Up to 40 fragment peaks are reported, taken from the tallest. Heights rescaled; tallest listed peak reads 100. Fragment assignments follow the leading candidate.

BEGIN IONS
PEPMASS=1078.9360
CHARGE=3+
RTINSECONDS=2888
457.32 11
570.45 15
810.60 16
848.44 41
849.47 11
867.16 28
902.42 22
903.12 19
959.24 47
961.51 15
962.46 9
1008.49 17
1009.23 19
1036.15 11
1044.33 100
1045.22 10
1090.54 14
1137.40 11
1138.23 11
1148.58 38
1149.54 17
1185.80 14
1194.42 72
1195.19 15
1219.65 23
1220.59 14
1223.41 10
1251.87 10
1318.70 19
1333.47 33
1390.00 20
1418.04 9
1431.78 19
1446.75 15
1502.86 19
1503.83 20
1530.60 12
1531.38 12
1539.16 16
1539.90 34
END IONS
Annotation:
961.51 y8
1090.54 y9
1219.65 y10
1318.70 y11
1431.78 y12
1502.86 y13
1044.33 y16++
1194.42 y19++
1251.87 y20++
1333.47 y21++
1390.00 y22++
1446.75 y23++
457.32 b2
570.45 b3
848.44 b5
1148.58 b8
810.60 b10++
867.16 b11++
902.42 b12++
959.24 b13++
1008.49 b14++
1223.41 b18++
1418.04 b21++
1137.40 y18++ or b16++
1185.80 b17-H2O++ or y19-NH3++
849.47 b5 13C
1149.54 b8 13C
1220.59 y10 13C
1503.83 y13 13C
Call: (+229.16)-NLIYDNADNK(+229.16)LALVEENGIFELLR [99%]
Calculated mass: 3233.7702 Da; Cleavages seen: 15 of 23; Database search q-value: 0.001; Measured neutral mass: 3233.786 Da; Order taken from the database: N6-D8, N9-K10, N17-G18, I19-E21, L22-R24

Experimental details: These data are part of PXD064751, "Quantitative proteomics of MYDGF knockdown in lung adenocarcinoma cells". Taxonomy: Homo sapiens. Peptides were generated by digestion with trypsin. Fragment spectra were generated by CID and measured on Orbitrap Fusion Lumos. Expect fragment mass errors of up to 0.5 m/z.